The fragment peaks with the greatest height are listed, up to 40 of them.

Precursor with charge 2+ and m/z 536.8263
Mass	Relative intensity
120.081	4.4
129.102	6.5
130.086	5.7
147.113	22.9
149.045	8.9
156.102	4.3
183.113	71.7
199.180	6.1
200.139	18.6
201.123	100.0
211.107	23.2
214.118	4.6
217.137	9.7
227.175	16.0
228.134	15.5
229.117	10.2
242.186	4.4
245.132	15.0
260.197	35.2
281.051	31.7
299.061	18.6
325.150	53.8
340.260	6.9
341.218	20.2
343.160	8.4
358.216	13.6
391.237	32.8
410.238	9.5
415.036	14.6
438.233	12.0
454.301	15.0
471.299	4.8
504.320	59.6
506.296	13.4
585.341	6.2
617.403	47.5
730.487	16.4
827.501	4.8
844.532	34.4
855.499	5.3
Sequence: EVNLILMLK (confidence 99%)
Elemental formula: C49H89N11O13S | Mass error: +1.7 ppm | Intensity explained: 77% | Backbone bonds with an ion: 7 of 8 | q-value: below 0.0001 | Protein match: Protein-glutamine gamma-glutamyltransferase E (TGM3, A6QP57) | Location: 496-504 | Protein's organism: Bos taurus
Explained peaks:
129.102: y1-H2O
130.086: y1-NH3
147.113: y1
199.180: int LI-CO
200.139: int NL-CO
201.123: a2
211.107: b2-H2O
214.118: int VN
217.137: int LM-CO
227.175: int LI
228.134: int NL
229.117: b2
242.186: y2-H2O
245.132: int LM
260.197: y2
325.150: b3-H2O
340.260: int LIL
341.218: int NLI
343.160: b3
358.216: int ILM
391.237: y3
438.233: b4-H2O
454.301: int NLIL
471.299: int LILM
504.320: y4
617.403: y5
730.487: y6
827.501: y7-NH3
844.532: y7

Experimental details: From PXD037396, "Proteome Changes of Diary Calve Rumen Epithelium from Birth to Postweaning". Organism(s): Bos taurus. Conditions of this sample: strain: Holstein; material: rumen epithelium. Proteolytic enzyme: trypsin. Acquisition: HCD on Q Exactive HF.